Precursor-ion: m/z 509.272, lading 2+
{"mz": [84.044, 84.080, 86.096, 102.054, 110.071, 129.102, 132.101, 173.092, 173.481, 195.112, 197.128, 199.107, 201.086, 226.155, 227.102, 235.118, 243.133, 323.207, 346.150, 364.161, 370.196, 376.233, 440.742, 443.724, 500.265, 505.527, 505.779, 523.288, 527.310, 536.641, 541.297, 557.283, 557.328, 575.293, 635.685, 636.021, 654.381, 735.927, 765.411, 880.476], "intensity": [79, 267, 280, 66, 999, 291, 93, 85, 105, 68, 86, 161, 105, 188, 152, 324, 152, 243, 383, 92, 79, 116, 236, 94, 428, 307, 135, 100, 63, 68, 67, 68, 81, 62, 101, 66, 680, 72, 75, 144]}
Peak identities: 84.044 imm(E-18) | 84.080 imm(K-17) | 86.096 imm(L/I) | 102.054 imm(E) | 110.071 imm(H) | 132.101 y1 | 173.092 int AE-28 | 195.112 int PP | 199.107 int PE-28 | 201.086 int AE | 226.155 int PK | 227.102 int PE | 235.118 b2 | 243.133 y2-18 | 323.207 int PPK | 346.150 b3-18 | 364.161 b3 | 370.196 b7-18^2 | 440.742 y8^2 | 443.724 b8^2 | 500.265 precursor-18^2 | 523.288 int PPKAE | 557.328 y5 | 654.381 y6 | 765.411 y7-18 | 880.476 y8
Candidate sequences:
#1 HPEPPKAEL, 99%
Modifications: none; Molecular formula: C46H72N12O14; Monoisotopic mass: 1016.5291 Da; Bond coverage: 5 of 8; Neutral mass: 1016.529 Da; Order taken from the database: P5-E8

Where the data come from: Organism: Homo sapiens. Recorded for this sample: run type: fraction series; strain: SK-N-MC expressing HLA-A*02:01; material: cells; health: Ewing sarcoma; treatment: interferon gamma; dose: 100 IU/mL; time: 24 h; extract: HLA class I peptides (bb7.2 immunoprecipitation); fraction: 3. Which protease was used? None; the peptides were measured undigested. The mass spectrometer used was Orbitrap Fusion, with HCD as the fragmentation method.